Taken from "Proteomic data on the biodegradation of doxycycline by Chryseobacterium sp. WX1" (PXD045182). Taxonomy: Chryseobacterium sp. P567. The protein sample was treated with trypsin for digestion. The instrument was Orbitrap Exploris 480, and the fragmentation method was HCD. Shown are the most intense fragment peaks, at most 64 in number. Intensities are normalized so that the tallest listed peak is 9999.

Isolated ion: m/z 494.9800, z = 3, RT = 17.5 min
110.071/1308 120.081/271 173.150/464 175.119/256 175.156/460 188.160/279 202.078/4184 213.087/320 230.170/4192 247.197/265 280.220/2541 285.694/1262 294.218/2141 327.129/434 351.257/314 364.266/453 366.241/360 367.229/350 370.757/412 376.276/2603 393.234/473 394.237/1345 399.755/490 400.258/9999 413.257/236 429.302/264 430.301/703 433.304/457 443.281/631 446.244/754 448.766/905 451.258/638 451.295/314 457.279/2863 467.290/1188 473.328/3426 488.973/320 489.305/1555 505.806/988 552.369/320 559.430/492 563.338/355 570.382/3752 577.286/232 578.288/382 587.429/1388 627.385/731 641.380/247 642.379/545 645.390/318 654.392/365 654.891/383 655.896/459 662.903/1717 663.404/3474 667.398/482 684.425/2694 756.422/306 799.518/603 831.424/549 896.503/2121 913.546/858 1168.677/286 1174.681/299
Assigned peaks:
376.276	y1 +K[+229.1629]
473.328	y2 +P
570.382	y3 +P
285.694	y3^2+
684.425	y4 +N
896.503	y6 +PD
587.429	b1 +[+229.1629]-K[+229.1629]
294.218	b1^2+
400.258	b3^2+ +PD
913.546	b4 +N
457.279	b4^2+
505.806	b5^2+ +P
552.369	y3-18
667.398	y4-17
448.766	b4-17^2+
559.430	a1
488.973	precursor-18^3+
489.305	precursor-17^3+
213.087	internal PD
327.129	internal PDN
230.170	tag ion
Possible peptides:
1. [+229.1629]-K[+229.1629]PDNPPK[+229.1629] (prob. 0.98)
Mods: a TMT 6/10/11-plex tag on the N-terminus, a TMT 6/10/11-plex tag on K1 and a TMT 6/10/11-plex tag on K7
Calculated monoisotopic mass: 1481.9174 Da
Intensity explained: 58%
Cleavages seen: 5 of 6
Order taken from the database: P2-D3